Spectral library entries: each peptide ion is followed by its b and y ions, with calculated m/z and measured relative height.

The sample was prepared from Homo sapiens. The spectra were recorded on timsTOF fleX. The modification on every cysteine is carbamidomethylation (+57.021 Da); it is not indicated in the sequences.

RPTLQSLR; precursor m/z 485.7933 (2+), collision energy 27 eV
468.2929 34 b4
503.2936 21 y4
596.3515 100 b5
616.3777 38 y5
683.3835 61 b6
717.4254 37 y6
796.4676 17 b7
814.4781 52 y7

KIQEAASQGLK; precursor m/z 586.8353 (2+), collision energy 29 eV
499.2875 51 b4
532.3090 24 y5
603.3461 81 y6
641.3617 36 b6
674.3832 39 y7
728.3937 49 b7
803.4258 39 y8
856.4523 51 b8
913.4738 67 b9
931.4843 100 y9
1026.5579 41 b10
1044.5684 44 y10

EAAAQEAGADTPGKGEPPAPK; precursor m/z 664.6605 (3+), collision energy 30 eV
343.1612 19 b4
489.2744 54 y10²⁺
509.3082 68 y5
539.7982 47 y11²⁺
597.3117 44 y12²⁺
600.2624 18 b6
632.8303 35 y13²⁺
661.3409 100 y14²⁺
671.2995 36 b7
696.8595 33 y15²⁺
761.3808 79 y16²⁺
825.4101 84 y17²⁺
860.9286 59 y18²⁺
896.4472 38 y19²⁺
914.3850 31 b10
977.5414 24 y10
1078.5891 5 y11

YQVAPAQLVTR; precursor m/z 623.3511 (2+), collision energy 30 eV
292.1292 29 b2
391.1976 100 b3
462.2347 66 b4
758.3832 91 b7
784.4676 59 y7
855.5047 79 y8
954.5731 14 y9
970.5356 56 b9
1082.6317 48 y10